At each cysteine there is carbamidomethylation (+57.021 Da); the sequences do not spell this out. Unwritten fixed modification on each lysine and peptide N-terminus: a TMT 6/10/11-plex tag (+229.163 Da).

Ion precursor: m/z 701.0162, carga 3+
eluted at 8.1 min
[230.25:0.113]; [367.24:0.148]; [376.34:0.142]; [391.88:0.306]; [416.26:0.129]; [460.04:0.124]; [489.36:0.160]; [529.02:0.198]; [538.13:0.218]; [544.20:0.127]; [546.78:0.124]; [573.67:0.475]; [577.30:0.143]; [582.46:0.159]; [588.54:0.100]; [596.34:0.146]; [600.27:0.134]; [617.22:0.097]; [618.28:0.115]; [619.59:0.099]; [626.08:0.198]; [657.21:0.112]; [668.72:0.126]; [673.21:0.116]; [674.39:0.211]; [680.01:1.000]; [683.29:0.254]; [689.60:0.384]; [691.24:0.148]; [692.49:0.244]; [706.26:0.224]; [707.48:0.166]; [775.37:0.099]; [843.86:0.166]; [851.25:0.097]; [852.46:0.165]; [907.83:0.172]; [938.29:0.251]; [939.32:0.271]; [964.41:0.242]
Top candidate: HPLEPDSSASCFQQLR - high, 99%
Modified residues: only the fixed ones
Elemental formula: C87[13C]4H142N25[15N]O29S
Theoretical neutral mass: 2100.0261 Da
Share of listed intensity explained: 31%
Backbone bonds with an ion: 10 of 15
Protein: Solute carrier organic anion transporter family member 3A1 (SLCO3A1, Q9UIG8)
Organism: Homo sapiens
Observed mass: 2100.027 Da
Order not shown by the fragments: P2-L3, P5-S8, L15-R16
Interpreted peaks:
mz,ion
416.26,y3+
544.20,y4+
691.24,y5+
851.25,y6+
938.29,y7+
367.24,b1+
577.30,b3+
706.26,b4+
546.78,b8++
582.46,b9++
907.83,b14++
673.21,y5-H2O+
775.37,a5+
573.67,b9-H2O++ or b9-NH3++

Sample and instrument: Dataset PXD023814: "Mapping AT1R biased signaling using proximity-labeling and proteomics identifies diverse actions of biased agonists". The sample was sourced from Homo sapiens. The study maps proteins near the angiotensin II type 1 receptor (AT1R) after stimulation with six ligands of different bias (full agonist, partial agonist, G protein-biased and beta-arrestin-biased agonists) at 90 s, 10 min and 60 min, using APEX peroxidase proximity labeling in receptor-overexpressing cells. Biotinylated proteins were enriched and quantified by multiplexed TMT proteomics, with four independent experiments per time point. Proteins were proteolysed with trypsin. Fragmentation was done with CID. Fragment tolerance: 0.5 m/z.